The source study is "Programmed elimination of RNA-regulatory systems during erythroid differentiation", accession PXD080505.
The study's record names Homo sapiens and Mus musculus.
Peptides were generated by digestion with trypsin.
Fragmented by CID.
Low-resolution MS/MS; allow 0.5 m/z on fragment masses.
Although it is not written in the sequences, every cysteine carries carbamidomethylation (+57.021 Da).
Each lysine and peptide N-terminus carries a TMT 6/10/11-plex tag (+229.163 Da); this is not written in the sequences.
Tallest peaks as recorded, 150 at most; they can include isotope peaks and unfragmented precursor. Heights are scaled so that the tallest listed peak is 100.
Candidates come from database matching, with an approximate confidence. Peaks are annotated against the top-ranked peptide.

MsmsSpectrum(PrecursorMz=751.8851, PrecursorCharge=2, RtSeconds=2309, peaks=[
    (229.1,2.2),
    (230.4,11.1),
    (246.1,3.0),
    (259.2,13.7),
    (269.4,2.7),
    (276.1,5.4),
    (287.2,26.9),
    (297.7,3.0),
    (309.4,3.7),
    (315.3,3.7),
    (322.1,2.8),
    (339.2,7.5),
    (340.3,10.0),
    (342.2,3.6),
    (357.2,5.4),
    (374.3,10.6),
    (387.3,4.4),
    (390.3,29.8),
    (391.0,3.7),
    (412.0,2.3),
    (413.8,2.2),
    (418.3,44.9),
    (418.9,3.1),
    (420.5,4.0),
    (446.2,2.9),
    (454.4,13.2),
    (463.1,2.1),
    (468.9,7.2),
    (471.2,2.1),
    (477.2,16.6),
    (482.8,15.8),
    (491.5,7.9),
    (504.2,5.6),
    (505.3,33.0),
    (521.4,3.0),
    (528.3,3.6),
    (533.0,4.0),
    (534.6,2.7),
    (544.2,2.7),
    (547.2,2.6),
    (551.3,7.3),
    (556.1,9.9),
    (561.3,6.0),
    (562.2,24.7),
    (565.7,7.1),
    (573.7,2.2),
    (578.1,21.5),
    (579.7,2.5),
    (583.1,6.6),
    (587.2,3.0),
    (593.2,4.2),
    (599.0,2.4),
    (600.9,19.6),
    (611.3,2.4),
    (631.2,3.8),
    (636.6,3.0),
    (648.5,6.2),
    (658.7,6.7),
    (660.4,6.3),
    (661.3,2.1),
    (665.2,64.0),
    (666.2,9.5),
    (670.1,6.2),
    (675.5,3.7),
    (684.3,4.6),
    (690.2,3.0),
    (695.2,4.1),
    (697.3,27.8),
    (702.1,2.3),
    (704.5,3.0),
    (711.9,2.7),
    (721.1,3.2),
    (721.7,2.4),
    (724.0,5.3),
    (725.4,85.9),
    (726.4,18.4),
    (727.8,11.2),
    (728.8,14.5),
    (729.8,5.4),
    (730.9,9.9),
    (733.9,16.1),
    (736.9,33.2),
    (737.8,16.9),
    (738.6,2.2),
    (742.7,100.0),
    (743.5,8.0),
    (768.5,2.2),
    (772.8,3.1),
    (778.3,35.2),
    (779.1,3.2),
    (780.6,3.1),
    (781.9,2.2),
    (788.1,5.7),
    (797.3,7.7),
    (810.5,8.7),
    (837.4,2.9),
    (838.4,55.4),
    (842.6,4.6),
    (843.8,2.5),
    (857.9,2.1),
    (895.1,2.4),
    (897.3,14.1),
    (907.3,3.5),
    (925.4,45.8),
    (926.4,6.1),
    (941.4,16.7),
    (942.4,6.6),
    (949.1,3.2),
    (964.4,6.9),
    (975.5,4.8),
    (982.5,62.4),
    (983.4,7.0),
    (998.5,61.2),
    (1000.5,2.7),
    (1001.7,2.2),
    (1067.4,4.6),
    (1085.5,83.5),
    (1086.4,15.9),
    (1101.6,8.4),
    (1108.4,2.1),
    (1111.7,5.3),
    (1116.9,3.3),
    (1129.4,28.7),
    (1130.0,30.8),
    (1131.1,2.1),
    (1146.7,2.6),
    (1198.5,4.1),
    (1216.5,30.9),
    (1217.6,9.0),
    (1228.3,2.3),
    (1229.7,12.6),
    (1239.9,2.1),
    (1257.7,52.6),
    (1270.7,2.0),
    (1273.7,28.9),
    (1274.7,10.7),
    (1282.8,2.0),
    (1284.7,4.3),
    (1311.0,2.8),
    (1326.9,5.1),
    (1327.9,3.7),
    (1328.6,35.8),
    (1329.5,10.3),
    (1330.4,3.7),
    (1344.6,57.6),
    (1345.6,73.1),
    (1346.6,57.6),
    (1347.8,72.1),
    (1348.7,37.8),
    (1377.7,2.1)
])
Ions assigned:
246.1 → y2
374.3 → y3
521.4 → y4
578.1 → y5
665.2 → y6
778.3 → y7
941.4 → y8
998.5 → y9
1085.5 → y10
1216.5 → y11
287.2 → b1
418.3 → b2
505.3 → b3
562.2 → b4
725.4 → b5
838.4 → b6
925.4 → b7
982.5 → b8
1129.4 → b9
1257.7 → b10
1328.6 → b11
229.1 → y2-NH3
357.2 → y3-NH3
561.3 → y5-NH3
1198.5 → y11-H2O
544.2 → b4-H2O
964.4 → b8-H2O
259.2 → a1
390.3 → a2
477.2 → a3
697.3 → a5
1101.6 → a9
742.7 → prec-H2O++
666.2 → y6 13C
726.4 → b5 13C
779.1 → y7 13C
926.4 → b7 13C
942.4 → y8 13C
983.4 → b8 13C
1086.4 → y10 13C
1217.6 → y11 13C
1329.5 → b11 13C
Assignment: GMSGYLSGFQAR
Conf.: 0.99
Modified residues: only the fixed ones
Share of listed intensity explained: 56%
Bond coverage: 11 of 11
Neutral mass: 1501.756 Da
Order not shown by the fragments: none